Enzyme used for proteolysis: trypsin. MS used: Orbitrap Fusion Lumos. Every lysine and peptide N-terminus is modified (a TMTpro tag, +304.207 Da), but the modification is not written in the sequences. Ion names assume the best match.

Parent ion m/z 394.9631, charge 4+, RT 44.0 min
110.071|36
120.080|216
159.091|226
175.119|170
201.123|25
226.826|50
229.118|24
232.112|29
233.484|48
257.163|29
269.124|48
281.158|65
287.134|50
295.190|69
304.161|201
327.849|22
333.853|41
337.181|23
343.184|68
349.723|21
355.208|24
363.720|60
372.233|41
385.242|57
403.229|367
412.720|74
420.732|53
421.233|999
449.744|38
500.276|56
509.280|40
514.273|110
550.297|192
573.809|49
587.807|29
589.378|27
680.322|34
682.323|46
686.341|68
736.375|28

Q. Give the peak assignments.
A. y1 +R 175.119; y2 +E 304.161; y3 +V 403.229; y4 +F 550.297; y5 +W 736.375; b2 +QR 589.378; b2²⁺ 295.190; b3²⁺ +H 363.720; b4²⁺ +D 421.233; b4³⁺ 281.158; b5²⁺ +W 514.273; b5³⁺ 343.184; b6²⁺ +F 587.807; y2-NH3 287.134; b3-NH3²⁺ 355.208; b4-NH3²⁺ 412.720; VE-CO internal 201.123; VE internal 229.118; imm(H) 110.071; imm(F) 120.080; imm(W) 159.091

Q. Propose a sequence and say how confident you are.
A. QRHDWFVER, very strong, 99%

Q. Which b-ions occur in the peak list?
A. b2, b3, b4, b5 and b6.

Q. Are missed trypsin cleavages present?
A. After R2; 1 in total.

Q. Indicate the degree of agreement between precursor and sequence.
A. The expected m/z is 394.9631, making the error +0.1 ppm.

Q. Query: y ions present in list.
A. y1, y2, y3, y4 and y5.